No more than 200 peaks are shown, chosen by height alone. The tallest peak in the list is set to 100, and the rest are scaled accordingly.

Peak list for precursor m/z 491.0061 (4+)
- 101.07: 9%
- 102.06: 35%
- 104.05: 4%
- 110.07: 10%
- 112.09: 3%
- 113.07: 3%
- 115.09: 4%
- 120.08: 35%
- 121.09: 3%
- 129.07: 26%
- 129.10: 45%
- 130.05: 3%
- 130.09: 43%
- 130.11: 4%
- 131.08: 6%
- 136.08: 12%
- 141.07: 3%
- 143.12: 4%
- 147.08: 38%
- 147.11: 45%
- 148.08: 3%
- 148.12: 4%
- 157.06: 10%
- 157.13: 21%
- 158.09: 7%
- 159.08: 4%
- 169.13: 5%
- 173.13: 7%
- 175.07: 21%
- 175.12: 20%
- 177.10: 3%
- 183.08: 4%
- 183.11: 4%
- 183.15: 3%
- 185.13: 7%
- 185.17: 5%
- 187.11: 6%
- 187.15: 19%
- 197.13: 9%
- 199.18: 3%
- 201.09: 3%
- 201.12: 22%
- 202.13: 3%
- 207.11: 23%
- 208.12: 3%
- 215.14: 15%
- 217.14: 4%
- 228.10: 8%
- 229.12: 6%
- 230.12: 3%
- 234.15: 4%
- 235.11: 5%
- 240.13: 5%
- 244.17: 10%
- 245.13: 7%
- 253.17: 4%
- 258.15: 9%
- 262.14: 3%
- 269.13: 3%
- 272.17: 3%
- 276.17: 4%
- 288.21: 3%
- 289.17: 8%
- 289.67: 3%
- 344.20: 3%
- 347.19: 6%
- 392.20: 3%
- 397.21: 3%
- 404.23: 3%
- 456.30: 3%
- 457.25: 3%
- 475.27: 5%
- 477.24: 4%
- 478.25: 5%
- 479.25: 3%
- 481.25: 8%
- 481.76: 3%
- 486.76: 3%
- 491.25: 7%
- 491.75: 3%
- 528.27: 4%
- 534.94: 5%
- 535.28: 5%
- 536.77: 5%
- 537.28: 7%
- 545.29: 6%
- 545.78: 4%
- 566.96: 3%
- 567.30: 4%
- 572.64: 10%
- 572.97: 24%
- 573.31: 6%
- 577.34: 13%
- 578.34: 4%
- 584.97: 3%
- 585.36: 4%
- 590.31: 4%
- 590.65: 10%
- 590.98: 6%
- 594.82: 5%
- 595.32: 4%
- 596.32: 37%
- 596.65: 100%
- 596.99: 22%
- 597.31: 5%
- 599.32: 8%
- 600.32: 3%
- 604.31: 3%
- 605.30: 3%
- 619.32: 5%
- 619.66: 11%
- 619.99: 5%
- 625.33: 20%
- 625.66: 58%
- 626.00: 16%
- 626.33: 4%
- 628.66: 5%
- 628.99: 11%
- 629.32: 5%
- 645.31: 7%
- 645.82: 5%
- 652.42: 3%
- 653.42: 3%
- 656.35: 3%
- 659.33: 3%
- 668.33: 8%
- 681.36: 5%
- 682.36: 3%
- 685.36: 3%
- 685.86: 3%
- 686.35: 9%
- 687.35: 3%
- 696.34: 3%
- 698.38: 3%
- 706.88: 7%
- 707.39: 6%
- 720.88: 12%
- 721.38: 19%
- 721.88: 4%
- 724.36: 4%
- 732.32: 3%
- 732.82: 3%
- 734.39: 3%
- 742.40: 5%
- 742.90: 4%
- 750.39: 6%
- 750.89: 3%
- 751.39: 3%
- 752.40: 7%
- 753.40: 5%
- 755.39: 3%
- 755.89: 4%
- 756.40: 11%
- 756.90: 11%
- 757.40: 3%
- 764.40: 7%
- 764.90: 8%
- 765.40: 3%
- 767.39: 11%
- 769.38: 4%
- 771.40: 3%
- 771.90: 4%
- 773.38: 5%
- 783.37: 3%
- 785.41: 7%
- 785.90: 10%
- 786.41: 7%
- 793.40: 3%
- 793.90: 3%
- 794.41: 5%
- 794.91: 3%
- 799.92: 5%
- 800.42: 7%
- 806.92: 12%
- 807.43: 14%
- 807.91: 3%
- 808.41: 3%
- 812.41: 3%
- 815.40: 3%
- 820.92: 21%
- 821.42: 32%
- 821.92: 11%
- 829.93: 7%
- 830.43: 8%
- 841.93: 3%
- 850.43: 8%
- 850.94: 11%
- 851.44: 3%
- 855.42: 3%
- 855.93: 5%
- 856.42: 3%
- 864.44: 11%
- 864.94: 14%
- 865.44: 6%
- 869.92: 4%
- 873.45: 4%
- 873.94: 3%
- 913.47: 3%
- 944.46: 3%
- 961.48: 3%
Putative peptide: SSALREEVQSLREEAEK
Confidence: very high
Chemical formula: C80H137N25O32; Precursor mass error: +4.7 ppm; Explained intensity: 25%; Cleavages seen: 10 of 16; From protein: Nuclear mitotic apparatus protein 1 (NUMA1, Q14980); Protein's organism: Homo sapiens
What each peak is: 101.07 (immonium Q); 102.06 (immonium E); 112.09 (immonium R-17); 129.10 (y1-18); 130.09 (y1-17); 130.11 (y1-18 iso1); 147.08 (a2); 147.11 (y1); 148.08 (a2 iso1); 148.12 (y1 iso1); 157.06 (b2-18); 175.07 (b2); 228.10 (b3-18); 258.15 (y2-18); 347.19 (y3); 481.25 (y8^2); 481.76 (y8^2 iso1); 534.94 (y13^3); 535.28 (y13^3 iso1); 536.77 (y9-17^2); 545.29 (y9^2); 545.78 (y9^2 iso1); 572.64 (y14^3); 594.82 (y10^2); 595.32 (y10^2 iso1); 596.32 (y15^3); 625.33 (y16^3); 659.33 (y11^2); 734.39 (b13-18^2); 773.38 (b7); 793.40 (y13-17^2); 793.90 (y13-17^2 iso1); 807.91 (b14^2); 808.41 (b14^2 iso1); 855.42 (b8-17); 856.42 (b8-17 iso1)

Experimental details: This one is from Homo sapiens. The sample: method: Q Exactive, LC-MS/MS. The digesting enzyme was trypsin. Fragmentation type: HCD.